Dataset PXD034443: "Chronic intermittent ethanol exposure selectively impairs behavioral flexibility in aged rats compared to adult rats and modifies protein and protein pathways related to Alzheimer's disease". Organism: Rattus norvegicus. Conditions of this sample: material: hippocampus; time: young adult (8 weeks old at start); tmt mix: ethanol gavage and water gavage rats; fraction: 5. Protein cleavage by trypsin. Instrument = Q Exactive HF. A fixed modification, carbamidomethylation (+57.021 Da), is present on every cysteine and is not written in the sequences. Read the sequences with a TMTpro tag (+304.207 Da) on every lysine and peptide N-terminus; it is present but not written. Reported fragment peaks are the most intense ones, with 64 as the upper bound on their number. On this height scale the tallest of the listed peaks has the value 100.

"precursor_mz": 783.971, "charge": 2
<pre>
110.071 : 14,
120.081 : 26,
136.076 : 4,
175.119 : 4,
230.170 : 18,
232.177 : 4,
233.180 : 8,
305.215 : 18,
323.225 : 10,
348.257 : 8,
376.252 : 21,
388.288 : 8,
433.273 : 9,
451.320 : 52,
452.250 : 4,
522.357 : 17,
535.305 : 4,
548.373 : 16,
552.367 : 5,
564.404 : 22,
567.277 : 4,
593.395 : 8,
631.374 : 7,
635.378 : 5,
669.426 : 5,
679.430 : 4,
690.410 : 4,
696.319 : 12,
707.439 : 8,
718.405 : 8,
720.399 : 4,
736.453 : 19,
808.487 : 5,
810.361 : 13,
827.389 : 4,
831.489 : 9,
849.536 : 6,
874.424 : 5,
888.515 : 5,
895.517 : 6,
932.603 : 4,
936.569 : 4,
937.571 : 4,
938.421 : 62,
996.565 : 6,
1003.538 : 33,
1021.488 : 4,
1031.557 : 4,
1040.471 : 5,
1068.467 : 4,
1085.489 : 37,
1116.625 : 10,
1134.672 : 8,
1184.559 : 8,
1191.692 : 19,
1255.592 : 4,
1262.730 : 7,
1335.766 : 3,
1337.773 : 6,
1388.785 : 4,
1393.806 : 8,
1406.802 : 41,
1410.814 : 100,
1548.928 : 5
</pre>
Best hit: AGPTSLGDIK
Confidence in the match: confident, 99%
Formula: C57[13C]14H121N13[15N]4O21
Theoretical neutral mass: 1565.9274 Da
Matched intensity: 33%
Protein match: TRAF-type zinc finger domain-containing protein 1 (Trafd1, Q99MM4)
Location: 274-283
Species: Rattus norvegicus
Precursor neutral mass: 1565.927 Da
Stretches of unproven order: P3-T4
Identified fragments:
<pre>
110.071 : 14 none,
120.081 : 26 none,
136.076 : 4 none,
175.119 : 4 none,
230.170 : 18 none,
232.177 : 4 none,
233.180 : 8 none,
305.215 : 18 whole tag,
323.225 : 10 none,
348.257 : 8 a1,
376.252 : 21 b1,
388.288 : 8 none,
433.273 : 9 b2,
451.320 : 52 y1,
452.250 : 4 none,
522.357 : 17 none,
535.305 : 4 none,
548.373 : 16 none,
552.367 : 5 none,
564.404 : 22 y2,
567.277 : 4 none,
593.395 : 8 none,
631.374 : 7 b4,
635.378 : 5 none,
669.426 : 5 none,
679.430 : 4 y3,
690.410 : 4 a5,
696.319 : 12 none,
707.439 : 8 none,
718.405 : 8 b5,
720.399 : 4 none,
736.453 : 19 y4,
808.487 : 5 none,
810.361 : 13 none,
827.389 : 4 none,
831.489 : 9 b6,
849.536 : 6 y5,
874.424 : 5 none,
888.515 : 5 b7,
895.517 : 6 none,
932.603 : 4 none,
936.569 : 4 y6,
937.571 : 4 y6 isotope,
938.421 : 62 none,
996.565 : 6 none,
1003.538 : 33 b8,
1021.488 : 4 none,
1031.557 : 4 none,
1040.471 : 5 none,
1068.467 : 4 none,
1085.489 : 37 none,
1116.625 : 10 b9,
1134.672 : 8 y8,
1184.559 : 8 none,
1191.692 : 19 y9,
1255.592 : 4 none,
1262.730 : 7 none,
1335.766 : 3 none,
1337.773 : 6 none,
1388.785 : 4 none,
1393.806 : 8 none,
1406.802 : 41 none,
1410.814 : 100 none,
1548.928 : 5 none
</pre>